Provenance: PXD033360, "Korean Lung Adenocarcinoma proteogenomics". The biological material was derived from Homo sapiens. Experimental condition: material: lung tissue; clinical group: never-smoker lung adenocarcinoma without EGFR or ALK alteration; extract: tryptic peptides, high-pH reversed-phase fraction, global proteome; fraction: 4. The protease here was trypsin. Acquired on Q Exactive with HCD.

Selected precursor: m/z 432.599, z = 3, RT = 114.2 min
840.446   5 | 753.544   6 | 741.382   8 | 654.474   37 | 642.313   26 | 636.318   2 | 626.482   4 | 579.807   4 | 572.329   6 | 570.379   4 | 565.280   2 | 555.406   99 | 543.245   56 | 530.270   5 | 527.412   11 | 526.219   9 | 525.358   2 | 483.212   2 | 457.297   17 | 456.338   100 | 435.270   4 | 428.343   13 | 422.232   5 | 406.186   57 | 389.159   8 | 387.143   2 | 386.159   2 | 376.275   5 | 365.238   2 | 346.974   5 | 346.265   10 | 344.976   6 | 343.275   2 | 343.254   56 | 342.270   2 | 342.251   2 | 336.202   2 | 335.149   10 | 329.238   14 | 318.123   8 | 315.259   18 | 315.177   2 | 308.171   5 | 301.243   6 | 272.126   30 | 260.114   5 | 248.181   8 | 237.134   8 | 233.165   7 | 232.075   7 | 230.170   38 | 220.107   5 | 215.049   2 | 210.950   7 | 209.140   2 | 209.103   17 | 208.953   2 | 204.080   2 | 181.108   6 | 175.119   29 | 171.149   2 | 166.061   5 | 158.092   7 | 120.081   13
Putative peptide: (tmt)-LIVVVHAC(cam)R, 0.99
Chemical formula: C55[13C]4H103N16[15N]O13S
Calculated monoisotopic mass: 1294.7747 Da
Share of listed intensity explained: 81%
From protein: Extended synaptotagmin-2 (ESYT2, A0FGR8)
Position in protein: 803-811
Organism: Homo sapiens
Precursor neutral mass: 1294.775 Da
Stretches of unproven order: none
Fragment assignments: 158.092 -> y1-NH3, 175.119 -> y1, 181.108 -> internal-HA-CO, 204.080 -> internal-AC(cam)-CO, 209.103 -> internal-HA, 209.140 -> internal-VH-CO, 230.170 -> intact tag, 232.075 -> internal-AC(cam), 237.134 -> internal-VH, 272.126 -> y4 2+, 308.171 -> internal-VHA, 315.259 -> a1, 318.123 -> y2-NH3, 335.149 -> y2, 336.202 -> internal-VVH, 343.254 -> b1, 389.159 -> y3-NH3, 406.186 -> y3, 428.343 -> a2, 435.270 -> internal-VVVH, 456.338 -> b2, 526.219 -> y4-NH3, 527.412 -> a3, 543.245 -> y4, 555.406 -> b3, 626.482 -> a4, 642.313 -> y5, 654.474 -> b4, 741.382 -> y6, 753.544 -> b5, 840.446 -> y7